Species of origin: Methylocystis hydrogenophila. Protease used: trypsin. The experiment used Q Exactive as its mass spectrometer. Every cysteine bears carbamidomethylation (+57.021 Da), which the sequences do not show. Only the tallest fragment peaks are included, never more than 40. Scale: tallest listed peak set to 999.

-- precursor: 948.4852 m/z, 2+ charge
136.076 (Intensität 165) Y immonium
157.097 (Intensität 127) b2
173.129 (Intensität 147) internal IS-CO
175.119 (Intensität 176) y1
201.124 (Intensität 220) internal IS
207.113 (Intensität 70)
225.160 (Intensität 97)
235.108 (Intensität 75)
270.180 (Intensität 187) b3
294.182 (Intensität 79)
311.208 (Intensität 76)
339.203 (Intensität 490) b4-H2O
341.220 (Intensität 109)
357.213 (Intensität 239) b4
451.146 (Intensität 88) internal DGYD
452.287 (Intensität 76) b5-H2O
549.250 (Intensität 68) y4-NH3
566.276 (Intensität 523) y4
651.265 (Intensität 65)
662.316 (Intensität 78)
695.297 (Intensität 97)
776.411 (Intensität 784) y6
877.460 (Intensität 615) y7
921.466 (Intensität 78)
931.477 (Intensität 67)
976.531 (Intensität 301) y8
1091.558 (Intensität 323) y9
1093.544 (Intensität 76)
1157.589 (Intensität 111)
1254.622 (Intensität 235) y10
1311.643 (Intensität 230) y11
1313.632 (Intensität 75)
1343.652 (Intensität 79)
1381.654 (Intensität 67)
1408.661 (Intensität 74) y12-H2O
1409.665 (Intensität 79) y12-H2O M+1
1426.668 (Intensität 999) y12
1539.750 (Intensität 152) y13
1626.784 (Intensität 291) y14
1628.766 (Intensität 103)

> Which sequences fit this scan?
GVISLDGYDVTPLPMYR, probability 99%